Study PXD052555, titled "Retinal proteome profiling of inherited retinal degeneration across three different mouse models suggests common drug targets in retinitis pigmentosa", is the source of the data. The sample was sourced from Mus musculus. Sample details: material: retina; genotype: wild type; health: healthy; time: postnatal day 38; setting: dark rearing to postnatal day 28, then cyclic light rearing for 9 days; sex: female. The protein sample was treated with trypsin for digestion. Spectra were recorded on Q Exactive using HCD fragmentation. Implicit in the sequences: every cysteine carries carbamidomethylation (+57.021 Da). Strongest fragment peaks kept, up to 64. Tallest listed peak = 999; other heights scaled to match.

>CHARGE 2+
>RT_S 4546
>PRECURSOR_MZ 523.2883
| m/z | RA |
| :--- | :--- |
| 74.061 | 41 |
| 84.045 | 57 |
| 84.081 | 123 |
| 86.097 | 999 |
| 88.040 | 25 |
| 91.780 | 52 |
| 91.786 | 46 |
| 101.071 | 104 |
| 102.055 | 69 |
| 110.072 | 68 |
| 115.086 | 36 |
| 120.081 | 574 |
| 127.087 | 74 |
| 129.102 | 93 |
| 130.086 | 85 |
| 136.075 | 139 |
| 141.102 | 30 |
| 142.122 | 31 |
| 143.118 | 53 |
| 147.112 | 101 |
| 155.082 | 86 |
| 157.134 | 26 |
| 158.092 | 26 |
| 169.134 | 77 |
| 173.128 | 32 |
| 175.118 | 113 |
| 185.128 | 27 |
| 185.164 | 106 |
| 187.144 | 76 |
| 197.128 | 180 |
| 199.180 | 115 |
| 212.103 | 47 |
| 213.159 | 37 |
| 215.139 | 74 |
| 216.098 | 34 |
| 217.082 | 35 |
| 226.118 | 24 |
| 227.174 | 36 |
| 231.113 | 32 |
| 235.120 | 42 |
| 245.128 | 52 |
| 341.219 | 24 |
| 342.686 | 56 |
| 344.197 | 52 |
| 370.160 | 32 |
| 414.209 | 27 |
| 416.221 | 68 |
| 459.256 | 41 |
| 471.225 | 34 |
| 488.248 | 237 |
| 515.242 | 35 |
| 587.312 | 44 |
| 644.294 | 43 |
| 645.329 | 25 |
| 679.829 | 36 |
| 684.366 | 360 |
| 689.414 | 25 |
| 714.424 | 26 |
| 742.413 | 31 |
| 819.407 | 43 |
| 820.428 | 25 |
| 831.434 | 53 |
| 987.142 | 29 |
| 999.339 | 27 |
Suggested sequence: LTFPVPSER
Estimated probability: 99%
Chemical formula: C48H76N12O14
Calculated monoisotopic mass: 1044.5604 Da
Backbone bonds with an ion: 6 of 8
From protein: Membrane-associated phosphatidylinositol transfer protein 1 (Pitpnm1, O35954)
Protein positions: 980-988
Taxon: Mus musculus
Residues whose order the peaks leave open: L1-T2, P6-S7
Assignments:
* 175.118 = y1
* 488.248 = y4
* 587.312 = y5
* 684.366 = y6
* 342.686 = y6^2
* 831.434 = y7
* 416.221 = y7^2
* 215.139 = b2
* 459.256 = b4
* 742.413 = b7
* 158.092 = y1-NH3
* 471.225 = y4-NH3
* 197.128 = b2-H2O
* 344.197 = b3-H2O
* 187.144 = a2
* 217.082 = int(SE)
* 245.128 = int(FP)
* 74.061 = T immonium
* 84.045 = E-H2O immonium
* 86.097 = L/I immonium
* 102.055 = E immonium
* 120.081 = F immonium